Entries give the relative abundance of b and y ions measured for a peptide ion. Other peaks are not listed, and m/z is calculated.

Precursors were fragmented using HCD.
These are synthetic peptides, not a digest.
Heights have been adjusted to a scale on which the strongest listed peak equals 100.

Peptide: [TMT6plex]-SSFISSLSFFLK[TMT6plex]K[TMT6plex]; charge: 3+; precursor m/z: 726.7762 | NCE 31
317.202;16 (b1), 367.270;19 (y2²⁺)
376.276;100 (y1), 404.234;17 (b2)
423.812;15 (y3²⁺), 497.347;37 (y4²⁺)
551.303;18 (b3), 570.881;15 (y5²⁺)
614.397;27 (y6²⁺), 664.387;37 (b4)
670.939;16 (y7²⁺), 714.455;16 (y8²⁺)
733.534;28 (y2), 751.419;15 (b5)
757.971;31 (y9²⁺), 814.513;26 (y10²⁺)
838.451;28 (b6), 846.618;37 (y3)
888.047;35 (y11²⁺), 902.026;59 (b12²⁺)
931.563;47 (y12²⁺), 951.535;15 (b7)
993.686;17 (y4), 1038.567;24 (b8)
1140.755;11 (y5), 1227.786;22 (y6)
1332.704;11 (b10)

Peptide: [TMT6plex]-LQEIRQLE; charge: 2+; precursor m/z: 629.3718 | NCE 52
148.060;23 (y1), 261.145;7 (y2)
343.254;92 (b1), 435.274;6 (b5²⁺)
471.313;99 (b2), 499.303;3 (b6²⁺)
545.304;7 (y4), 600.355;100 (b3)
658.388;14 (y5), 713.440;13 (b4)
787.431;3 (y6), 915.489;2 (y7)

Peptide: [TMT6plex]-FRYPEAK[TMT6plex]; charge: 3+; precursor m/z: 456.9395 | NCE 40
267.173;67 (b2²⁺), 337.208;10 (y4²⁺)
348.705;2 (b3²⁺), 376.276;56 (y1)
377.239;26 (b1), 397.232;3 (b4²⁺)
447.313;100 (y2), 461.753;17 (b5²⁺)
496.790;3 (y6²⁺), 497.271;7 (b6²⁺)
533.340;8 (b2), 576.355;49 (y3)
673.408;62 (y4), 836.472;15 (y5)
922.498;8 (b5), 993.536;3 (b6)

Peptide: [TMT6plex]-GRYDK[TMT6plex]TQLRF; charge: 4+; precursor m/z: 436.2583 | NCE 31
166.086;19 (y1), 222.150;17 (b2²⁺)
322.187;4 (y2), 360.219;6 (b5³⁺)
361.195;100 (b4²⁺), 393.901;14 (b6³⁺)
435.271;20 (y3), 436.587;69 (b7³⁺)
474.282;36 (b8³⁺), 511.321;70 (y6²⁺)
563.330;24 (y4), 568.835;19 (y7²⁺)
650.367;19 (y8²⁺), 654.377;5 (b7²⁺)
664.378;29 (y5), 721.383;5 (b4)

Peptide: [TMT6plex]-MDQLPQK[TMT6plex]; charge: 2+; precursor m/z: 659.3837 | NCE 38
361.211;14 (b1), 376.276;30 (y1)
476.238;58 (b2), 504.334;6 (y2)
601.387;100 (y3), 604.296;57 (b3)
714.471;10 (y4), 717.380;41 (b4)
814.433;2 (b5), 842.530;8 (y5)
942.492;4 (b6), 957.557;5 (y6)